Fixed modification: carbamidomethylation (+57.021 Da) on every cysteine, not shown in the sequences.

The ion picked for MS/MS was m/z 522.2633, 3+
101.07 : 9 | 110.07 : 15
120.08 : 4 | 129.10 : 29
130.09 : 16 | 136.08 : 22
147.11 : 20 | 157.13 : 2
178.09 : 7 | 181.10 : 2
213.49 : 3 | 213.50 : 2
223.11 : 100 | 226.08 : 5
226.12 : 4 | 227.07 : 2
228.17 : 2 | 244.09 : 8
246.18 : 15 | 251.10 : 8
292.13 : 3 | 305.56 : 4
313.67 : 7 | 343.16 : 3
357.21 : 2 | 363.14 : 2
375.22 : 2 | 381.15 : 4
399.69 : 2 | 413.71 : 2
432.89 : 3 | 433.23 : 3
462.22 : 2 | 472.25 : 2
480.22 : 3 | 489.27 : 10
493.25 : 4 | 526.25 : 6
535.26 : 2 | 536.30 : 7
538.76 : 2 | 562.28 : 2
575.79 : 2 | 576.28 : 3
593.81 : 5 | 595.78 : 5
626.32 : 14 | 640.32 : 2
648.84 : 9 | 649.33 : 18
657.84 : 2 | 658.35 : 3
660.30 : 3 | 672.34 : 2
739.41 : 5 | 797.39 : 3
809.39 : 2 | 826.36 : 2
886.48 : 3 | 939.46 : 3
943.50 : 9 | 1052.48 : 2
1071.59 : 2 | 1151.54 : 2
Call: SYQDKGFLHNEVK (near certain, 99%)
Mods: none | Theoretical neutral mass: 1563.7682 Da | Precursor error: -0.1 ppm | Cleavages seen: 12 of 12 | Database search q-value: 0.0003 | Protein: Proteoglycan 4 (Prg4, Q9JM99) | Protein positions: 976-988 | Taxon: Mus musculus | Peptide ends: one end was not made by the enzyme | Order not fixed by the main ion series: none
Fragment assignments: a2 (223.11) | y1-H2O (129.10) | immonium Y (136.08) | y1 (147.11) | y11-NH3 2+ (649.33) | y1-NH3 (130.09) | y2 (246.18) | immonium H (110.07) | y5 (626.32) | y4 (489.27) | immonium Q (101.07) | y8 (943.50) | y11-H2O 2+ (648.84) | b2 (251.10) | int QD (244.09) | y9 2+ (536.30) | y5 2+ (313.67) | y10 2+ (593.81) | y6 (739.41) | b10 2+ (595.78) | int HNE (381.15) | immonium F (120.08) | y12 3+ (493.25) | int NEV (343.16) | int HNEV (480.22) | b8 (939.46) | y7 (886.48) | b11 2+ (660.30) | int YQ (292.13) | y11 2+ isotope (658.35) | y11 2+ (657.84) | b7 (826.36) | b9 2+ (538.76) | y9 (1071.59) | int HNE-H2O (363.14) | y2-H2O (228.17) | y3-H2O (357.21) | y3 (375.22)

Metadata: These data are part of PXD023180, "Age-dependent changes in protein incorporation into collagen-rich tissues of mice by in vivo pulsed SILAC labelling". The sample was obtained from Mus musculus. Experimental condition: treatment: pulsed SILAC heavy lysine diet. Enzyme: trypsin. Fragmentation: HCD.